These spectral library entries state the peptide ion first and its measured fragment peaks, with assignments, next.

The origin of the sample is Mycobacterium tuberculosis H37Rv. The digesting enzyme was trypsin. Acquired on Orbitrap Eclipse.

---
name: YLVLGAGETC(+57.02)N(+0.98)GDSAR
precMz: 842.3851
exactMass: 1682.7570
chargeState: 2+
moz: [119.086,120.080,129.066,129.102,129.139,132.827,133.065,136.065,136.076,141.066,141.102,147.112,163.926,169.098,175.119,181.650,181.669,185.165,187.071,212.103,212.139,213.160,223.109,240.098,240.134,244.167,246.156,249.160,249.189,257.125,270.181,277.155,292.128,303.211,311.171,316.115,329.439,331.201,333.119,333.189,334.184,339.199,345.212,351.131,368.159,369.141,370.144,376.224,405.215,439.198,488.207,497.213,505.239,574.268,575.253,602.254,604.247,608.262,620.267,655.271,763.274,780.297,819.862,881.347,900.381,1010.388,1067.410,1138.452,1177.493,1195.469,1308.552,1310.575,1407.624,1408.602]
abundance: [37,39,25,49,21,27,74,27,328,31,33,45,24,33,137,61,72,102,65,45,27,65,40,51,65,32,56,787,45,46,45,1000,44,40,44,37,33,64,33,414,93,30,32,46,34,42,105,243,49,38,35,31,706,51,38,65,36,35,139,38,36,144,36,260,61,72,409,202,42,821,313,61,63,100]
ion: [null,null,"int GA",null,null,null,null,null,"Imm-Y",null,null,null,null,null,"y1+",null,null,"int LV-CO","int GE",null,null,"int LV",null,null,null,null,"y2+","a2+",null,null,"int VLG","b2+",null,null,null,null,null,null,null,"y3+",null,null,null,null,null,null,null,"b3+",null,null,"y5-NH3+",null,"y5+",null,null,"y6-H2O+",null,null,"y6+",null,"y7-NH3+","y7+",null,"y8+",null,"y9+","y10+","y11+",null,"y12+","y13+",null,"y14+",null]
Probability correct: 0.99

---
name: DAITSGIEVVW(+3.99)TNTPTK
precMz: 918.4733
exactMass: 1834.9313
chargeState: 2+
moz: [119.049,129.102,143.117,147.113,157.132,159.076,171.076,171.113,181.655,187.071,197.128,215.139,226.118,228.098,243.135,246.108,248.161,254.150,255.133,258.146,272.161,290.150,300.156,313.114,314.171,327.203,329.145,331.198,341.182,345.213,357.140,359.193,367.232,369.175,375.153,383.193,387.189,399.223,401.204,414.161,426.199,430.242,432.174,446.262,452.214,470.228,486.255,488.235,504.278,505.285,509.237,527.247,543.282,545.258,556.275,560.304,569.292,585.318,587.304,630.343,640.333,658.342,661.352,755.355,787.387,816.393,833.415,834.402,839.437,851.427,854.480,886.463,929.472,930.479,932.485,933.472,942.532,950.495,1028.527,1029.542,1031.542,1041.601,1049.563,1159.575,1160.592,1178.605,1280.732,1288.617,1289.627,1291.692,1292.691,1330.699,1331.694,1348.711,1349.714,1408.787,1435.741,1451.716,1536.808,1537.792]
abundance: [63,53,83,60,58,179,100,79,107,280,81,202,64,89,53,58,85,70,69,76,123,66,501,68,85,72,103,127,62,623,99,144,55,55,59,212,101,70,308,90,97,80,55,284,76,202,114,146,65,103,166,349,85,286,99,233,66,63,127,80,63,123,487,53,128,115,83,267,137,865,56,92,76,146,111,84,168,851,56,63,82,78,569,69,181,1000,518,53,58,173,185,56,71,350,416,140,318,57,144,177]
ion: [null,"y1-H2O+","int GI-CO","y1+",null,"a2+",null,"int GI",null,"b2+","int IT-H2O","int IT",null,"int TSG-H2O","int IE","int TSG","y2+",null,null,"int SGI","a3+","int VW(+3.99)","b3+",null,null,"y3-H2O+",null,null,null,"y3+",null,"int ITSG",null,null,null,"b4-H2O+","int SGIE","int GIEV","b4+",null,null,null,null,"y4+",null,"b5-H2O+",null,"b5+",null,null,null,"b6-H2O+","y5-NH3+","b6+",null,"y5+",null,null,null,"a7+","b7-H2O+","b7+","y6+",null,"b8+",null,"y7-H2O+","y7-NH3+",null,"y7+",null,null,null,null,"y8-H2O+","y8-NH3+",null,"y8+",null,null,null,null,"y9+",null,"y10-H2O+","y10+",null,null,null,"y11+","y11+ 13C","y12-H2O+","y12-NH3+","y12+","y12+ 13C",null,"y13+",null,null,null]
Probability correct: 0.90